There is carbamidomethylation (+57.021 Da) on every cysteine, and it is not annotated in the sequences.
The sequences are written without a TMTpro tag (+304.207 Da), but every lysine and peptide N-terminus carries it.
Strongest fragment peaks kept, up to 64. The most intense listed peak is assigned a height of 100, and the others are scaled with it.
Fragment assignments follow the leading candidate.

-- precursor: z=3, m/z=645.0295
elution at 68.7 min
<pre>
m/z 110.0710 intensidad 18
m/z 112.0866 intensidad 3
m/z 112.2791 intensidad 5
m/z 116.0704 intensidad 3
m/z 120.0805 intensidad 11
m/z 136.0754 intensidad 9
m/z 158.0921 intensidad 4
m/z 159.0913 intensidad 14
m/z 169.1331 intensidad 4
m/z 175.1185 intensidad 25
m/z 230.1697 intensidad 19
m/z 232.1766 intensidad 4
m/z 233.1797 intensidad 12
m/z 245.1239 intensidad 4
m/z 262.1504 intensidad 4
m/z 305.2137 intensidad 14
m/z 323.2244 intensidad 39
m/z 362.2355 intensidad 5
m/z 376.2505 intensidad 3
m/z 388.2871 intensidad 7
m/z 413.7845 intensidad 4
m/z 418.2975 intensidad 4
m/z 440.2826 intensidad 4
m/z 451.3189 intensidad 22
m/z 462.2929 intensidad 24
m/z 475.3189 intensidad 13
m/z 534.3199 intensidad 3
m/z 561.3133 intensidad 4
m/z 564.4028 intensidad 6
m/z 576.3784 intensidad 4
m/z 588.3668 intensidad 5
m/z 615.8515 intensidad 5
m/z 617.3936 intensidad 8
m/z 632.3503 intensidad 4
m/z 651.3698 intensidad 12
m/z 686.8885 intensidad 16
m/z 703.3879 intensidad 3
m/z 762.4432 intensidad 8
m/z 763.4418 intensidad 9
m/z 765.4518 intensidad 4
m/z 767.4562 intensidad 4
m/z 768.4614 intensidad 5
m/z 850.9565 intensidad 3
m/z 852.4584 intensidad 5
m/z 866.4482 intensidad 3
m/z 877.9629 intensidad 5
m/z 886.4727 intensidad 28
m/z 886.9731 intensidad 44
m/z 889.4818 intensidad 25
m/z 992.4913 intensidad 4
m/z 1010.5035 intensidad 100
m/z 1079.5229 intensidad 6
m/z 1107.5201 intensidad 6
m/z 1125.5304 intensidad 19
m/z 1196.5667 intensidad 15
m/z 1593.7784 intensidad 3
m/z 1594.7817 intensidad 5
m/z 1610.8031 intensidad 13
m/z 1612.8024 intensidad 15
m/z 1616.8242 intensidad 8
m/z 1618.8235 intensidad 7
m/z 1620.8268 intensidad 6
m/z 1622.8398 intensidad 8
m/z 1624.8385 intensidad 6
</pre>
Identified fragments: y1 +R 175.12, y2 +S 262.15, y4 +WL 561.31, y5 +A 632.35, y6 +A 703.39, y7 +Y 866.45, y9 +GS 1010.50, y10 +D 1125.53, y11 +A 1196.57, b3²⁺ +KAD 462.29, b5²⁺ +GS 534.32, b6²⁺ +Y 615.85, b7²⁺ +A 651.37, b8²⁺ +A 686.89, y1-NH3 158.09, y2-NH3 245.12, y9-H2O 992.49, y10-H2O 1107.52, imm R-NH3 112.09, imm Y 136.08, imm W 159.09, tag ion 305.21
Sequences that fit: {"KADGSYAAWLSR": "near certain"}
Molecular formula: C75[13C]14H139N19[15N]4O24
Explained intensity: 41%
Cleavages seen: 9 of 11
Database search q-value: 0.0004
Neutral mass: 1932.067 Da

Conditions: The sample under study is from Homo sapiens. Digest: trypsin. Fragmentation was carried out by HCD, with Orbitrap Exploris 480 as the instrument.